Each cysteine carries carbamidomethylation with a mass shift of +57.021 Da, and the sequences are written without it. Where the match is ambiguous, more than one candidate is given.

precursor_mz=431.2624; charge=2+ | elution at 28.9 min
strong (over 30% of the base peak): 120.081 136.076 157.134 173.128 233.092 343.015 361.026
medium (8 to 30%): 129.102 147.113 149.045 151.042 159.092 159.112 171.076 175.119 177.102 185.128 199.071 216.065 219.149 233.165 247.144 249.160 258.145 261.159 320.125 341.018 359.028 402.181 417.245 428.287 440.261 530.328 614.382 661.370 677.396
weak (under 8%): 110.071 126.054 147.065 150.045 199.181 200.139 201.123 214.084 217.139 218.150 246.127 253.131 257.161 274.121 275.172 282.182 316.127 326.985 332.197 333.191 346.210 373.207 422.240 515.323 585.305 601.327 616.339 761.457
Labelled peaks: 120.08 [Imm-F], 129.10 [y1-H2O], 147.11 [y1], 157.13 [a2], 185.13 [b2], 257.16 [y2-H2O], 258.15 [y2-NH3], 275.17 [y2], 332.20 [b3], 346.21 [y3], 417.25 [y4], 530.33 [y5], 677.40 [y6]
Assignment: ALFLAAQK
Estimated confidence: high, 99%
Close rivals: nothing close
Modified residues: none; Molecular formula: C41H68N10O10; Theoretical neutral mass: 860.5120 Da; Mass error: -2.0 ppm; Matched intensity: 20%; Cleavages seen: 6 of 7; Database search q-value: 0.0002; Source protein: Large ribosomal subunit protein uL11m (MRPL11, Q2YDI0); Residues: 172-179; Protein's organism: Bos taurus; Measured neutral mass: 860.510 Da; Residues whose order the peaks leave open: A1-L2

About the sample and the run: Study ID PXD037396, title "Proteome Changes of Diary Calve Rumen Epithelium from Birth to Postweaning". Organism of origin: Bos taurus. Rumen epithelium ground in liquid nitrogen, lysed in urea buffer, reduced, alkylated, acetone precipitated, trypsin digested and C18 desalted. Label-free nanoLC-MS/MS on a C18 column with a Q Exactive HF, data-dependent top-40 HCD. Experimental condition: strain: Holstein; material: rumen epithelium. Proteolysis was carried out with trypsin. Acquisition details: instrument Q Exactive HF, fragmentation HCD.